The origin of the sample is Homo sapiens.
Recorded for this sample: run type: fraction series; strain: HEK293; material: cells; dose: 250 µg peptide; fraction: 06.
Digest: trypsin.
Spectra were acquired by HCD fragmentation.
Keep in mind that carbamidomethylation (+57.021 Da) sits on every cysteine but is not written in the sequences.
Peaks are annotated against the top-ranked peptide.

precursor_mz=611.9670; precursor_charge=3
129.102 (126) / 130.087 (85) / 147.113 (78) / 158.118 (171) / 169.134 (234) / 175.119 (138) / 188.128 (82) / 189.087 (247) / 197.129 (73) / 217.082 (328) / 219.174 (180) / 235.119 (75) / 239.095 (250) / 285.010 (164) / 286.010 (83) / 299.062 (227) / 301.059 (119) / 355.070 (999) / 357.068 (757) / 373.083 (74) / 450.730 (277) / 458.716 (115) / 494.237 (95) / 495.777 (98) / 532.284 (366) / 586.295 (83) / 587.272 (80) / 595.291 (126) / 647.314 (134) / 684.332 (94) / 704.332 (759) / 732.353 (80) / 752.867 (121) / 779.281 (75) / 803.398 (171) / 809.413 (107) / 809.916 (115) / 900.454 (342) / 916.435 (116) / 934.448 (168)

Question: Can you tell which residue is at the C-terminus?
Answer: It is arginine (R).

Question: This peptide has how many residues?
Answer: It contains 19 residues.

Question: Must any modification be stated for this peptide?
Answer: Yes, it bears deamidation on Q2.

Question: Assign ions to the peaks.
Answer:
  175.119 y1
  532.284 y6
  647.314 y7
  704.332 y8
  803.398 y9
  900.454 y10
  450.730 y10++
  752.867 y16++
  809.413 y17++
  217.082 b2
  934.448 b9
  916.435 b9-H2O
  458.716 b9-H2O++
  189.087 a2
  169.134 int. PV-CO
  197.129 int. PV
  809.916 y17++ M+1

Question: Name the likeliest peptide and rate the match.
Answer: SQ(deam)LGAHHTTPVGDGAAGTR
Match probability: 99%
Not ruled out: -

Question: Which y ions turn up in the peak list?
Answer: y1, y6, y7, y8, y9, y10, y16 and y17.

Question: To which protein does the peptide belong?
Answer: Transmembrane protein 41B (TMEM41B, Q5BJD5), residues 10 to 28.

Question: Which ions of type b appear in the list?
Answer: b2 and b9.

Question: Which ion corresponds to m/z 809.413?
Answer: That peak, m/z 809.413, is y17++: the last 17 residues (LGAHHTTPVGDGAAGTR), charge 2+.